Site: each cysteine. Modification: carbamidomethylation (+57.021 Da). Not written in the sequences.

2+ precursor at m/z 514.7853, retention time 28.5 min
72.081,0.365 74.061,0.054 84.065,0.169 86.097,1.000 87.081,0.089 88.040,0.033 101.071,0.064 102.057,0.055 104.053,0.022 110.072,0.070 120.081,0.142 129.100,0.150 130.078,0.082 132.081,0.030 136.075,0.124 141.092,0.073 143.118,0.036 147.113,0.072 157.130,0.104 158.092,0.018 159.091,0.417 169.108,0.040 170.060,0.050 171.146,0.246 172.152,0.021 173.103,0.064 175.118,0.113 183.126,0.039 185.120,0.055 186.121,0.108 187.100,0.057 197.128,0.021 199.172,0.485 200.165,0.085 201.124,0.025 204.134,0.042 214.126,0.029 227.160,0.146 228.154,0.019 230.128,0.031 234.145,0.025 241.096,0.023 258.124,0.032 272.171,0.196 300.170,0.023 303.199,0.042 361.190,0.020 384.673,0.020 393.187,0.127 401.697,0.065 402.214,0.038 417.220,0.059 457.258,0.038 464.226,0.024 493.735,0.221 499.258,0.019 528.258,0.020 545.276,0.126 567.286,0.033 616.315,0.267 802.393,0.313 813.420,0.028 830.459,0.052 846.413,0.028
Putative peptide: LLWAQNQR (99%)
Molecular formula: C46H73N15O12; Monoisotopic mass: 1027.5563 Da; Precursor error: -0.3 ppm; Matched intensity: 38%; Bond coverage: 5 of 7; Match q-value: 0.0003; Residues whose order the peaks leave open: N6-Q7
Annotated peaks:
L/I immonium 86.10
Q immonium 101.07
y1-NH3 158.09
W immonium 159.09
y1 175.12
y6-NH3(2+) 393.19
y6(2+) 401.70
y3 417.22
y4 545.28
y5 616.32
y6 802.39

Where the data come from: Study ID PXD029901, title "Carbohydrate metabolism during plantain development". Origin (species): Musa AAB Group. Fruit pulp proteomes of two plantain banana cultivars were followed from bunch emergence to maturity to study starch and sugar synthesis and breakdown. Five plants per cultivar were sampled repeatedly, one fruit per plant, at successive weeks after bunch emergence (6 to 12 weeks analysed by proteomics), combined with metabolite quantification and flux modelling. Experimental condition: material: fruit pulp; extract: phenol extraction, ammonium acetate precipitation, tryptic digest. Proteolysis: trypsin. Data were collected on Q Exactive.